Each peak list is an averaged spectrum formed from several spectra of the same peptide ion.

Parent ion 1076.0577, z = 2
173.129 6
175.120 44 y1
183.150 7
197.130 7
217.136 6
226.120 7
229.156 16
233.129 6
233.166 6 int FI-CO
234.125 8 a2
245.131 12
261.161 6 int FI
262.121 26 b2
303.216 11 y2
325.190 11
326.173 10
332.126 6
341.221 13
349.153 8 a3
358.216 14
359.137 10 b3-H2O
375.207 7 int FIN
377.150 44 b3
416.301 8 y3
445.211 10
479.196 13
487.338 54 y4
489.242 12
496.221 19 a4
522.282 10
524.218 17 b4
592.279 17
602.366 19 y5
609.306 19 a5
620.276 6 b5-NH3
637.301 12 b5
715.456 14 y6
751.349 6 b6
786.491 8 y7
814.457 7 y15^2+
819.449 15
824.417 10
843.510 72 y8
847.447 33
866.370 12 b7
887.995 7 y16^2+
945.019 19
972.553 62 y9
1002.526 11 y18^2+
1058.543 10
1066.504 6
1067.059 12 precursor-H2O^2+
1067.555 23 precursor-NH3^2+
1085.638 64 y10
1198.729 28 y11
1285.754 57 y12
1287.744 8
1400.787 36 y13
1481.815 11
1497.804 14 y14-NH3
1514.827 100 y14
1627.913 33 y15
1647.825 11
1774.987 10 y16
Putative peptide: FNN(+0.98)FINDSLLEGAIDALKR
Match confidence: 0.70
Close rivals: FN(+0.98)NFINDSLLEGAIDALKR [0.30]
Source protein: 6,7-dimethyl-8-ribityllumazine synthase (ribE, P61714) | Protein's organism: Escherichia coli

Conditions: Sample organism: Escherichia coli. Fragmentation method: HCD.